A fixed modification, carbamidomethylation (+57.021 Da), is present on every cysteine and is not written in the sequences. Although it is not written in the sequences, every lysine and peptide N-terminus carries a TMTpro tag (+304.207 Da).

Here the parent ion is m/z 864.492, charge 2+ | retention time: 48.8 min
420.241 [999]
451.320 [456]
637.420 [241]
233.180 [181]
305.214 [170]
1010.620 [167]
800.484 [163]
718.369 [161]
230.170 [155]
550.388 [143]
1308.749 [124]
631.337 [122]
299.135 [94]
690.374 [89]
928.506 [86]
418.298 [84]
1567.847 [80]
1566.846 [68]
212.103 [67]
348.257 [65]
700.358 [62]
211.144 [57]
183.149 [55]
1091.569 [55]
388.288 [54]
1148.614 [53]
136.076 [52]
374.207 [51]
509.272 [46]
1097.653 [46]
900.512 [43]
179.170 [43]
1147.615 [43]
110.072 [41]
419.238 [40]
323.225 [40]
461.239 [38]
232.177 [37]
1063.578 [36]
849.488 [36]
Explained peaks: immonium Y at 136.08, int. PL-CO at 183.15, int. PL at 211.14, int. PN at 212.10, int. PNS at 299.14, cleaved tag at 305.21, int. PLY at 374.21, b1+ at 420.24, y1+ at 451.32, int. SPLY at 461.24, int. PNSPL at 509.27, y2+ at 550.39, b3+ at 631.34, y3+ at 637.42, a4+ at 690.37, b4-H2O+ at 700.36, b4+ at 718.37, y4+ at 800.48, a6+ at 900.51, b6+ at 928.51, y6+ at 1010.62, a7+ at 1063.58, b7+ at 1091.57, y7+ at 1097.65, y9+ at 1308.75
Sequences that fit:
- DPNSPLYSVK (prob. 0.99)
Chemical formula: C66[13C]14H128N14[15N]4O23; Intensity explained: 78%; Bond coverage: 7 of 9; Neutral mass: 1726.969 Da

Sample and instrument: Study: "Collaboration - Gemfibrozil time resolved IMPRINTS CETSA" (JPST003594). Sample species: Homo sapiens. Sample conditions: strain: PC3; fraction: 12. The enzyme used for digestion was trypsin. How were the spectra acquired? On Q Exactive, using HCD.